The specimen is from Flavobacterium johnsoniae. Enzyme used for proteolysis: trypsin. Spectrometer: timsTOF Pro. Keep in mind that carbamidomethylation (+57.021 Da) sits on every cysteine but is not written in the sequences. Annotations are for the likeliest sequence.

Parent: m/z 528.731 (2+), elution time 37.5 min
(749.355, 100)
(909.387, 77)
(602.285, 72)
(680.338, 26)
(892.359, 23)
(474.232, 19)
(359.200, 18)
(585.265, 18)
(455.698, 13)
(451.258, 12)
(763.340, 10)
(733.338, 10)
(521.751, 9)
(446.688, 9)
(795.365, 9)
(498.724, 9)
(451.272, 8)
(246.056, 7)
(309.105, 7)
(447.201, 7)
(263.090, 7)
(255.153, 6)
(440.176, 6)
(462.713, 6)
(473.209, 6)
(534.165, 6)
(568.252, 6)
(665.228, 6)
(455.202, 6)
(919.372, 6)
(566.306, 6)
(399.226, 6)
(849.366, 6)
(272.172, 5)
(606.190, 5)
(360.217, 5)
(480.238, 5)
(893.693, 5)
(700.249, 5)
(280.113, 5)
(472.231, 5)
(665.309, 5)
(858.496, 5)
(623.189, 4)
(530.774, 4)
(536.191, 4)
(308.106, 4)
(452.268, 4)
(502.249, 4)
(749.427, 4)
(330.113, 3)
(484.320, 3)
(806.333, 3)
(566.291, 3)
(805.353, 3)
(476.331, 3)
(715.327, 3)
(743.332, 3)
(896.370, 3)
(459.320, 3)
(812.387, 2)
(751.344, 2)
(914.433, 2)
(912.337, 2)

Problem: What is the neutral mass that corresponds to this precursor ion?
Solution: The expression (m/z − 1.00728) × 2 evaluates to 1055.447 Da.

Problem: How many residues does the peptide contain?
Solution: Peptide length = 8 residues.

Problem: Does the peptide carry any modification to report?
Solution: No, nothing to report.

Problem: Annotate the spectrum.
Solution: 272.172 y(2) | 359.200 y(3) | 474.232 y(4) | 602.285 y(5) | 749.355 y(6) | 909.387 y(7) | 455.202 y(7)²⁺ | 308.106 b(2) | 585.265 y(5)-NH3 | 892.359 y(7)-NH3 | 446.688 y(7)-NH3²⁺ | 280.113 a(2)

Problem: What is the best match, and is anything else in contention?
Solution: FCFQDSPR
Match confidence: 99%

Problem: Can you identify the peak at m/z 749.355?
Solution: m/z 749.355 is due to y(6), that is, the last 6 residues (FQDSPR), charge 1+.

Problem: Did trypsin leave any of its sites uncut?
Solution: Missed sites: 0.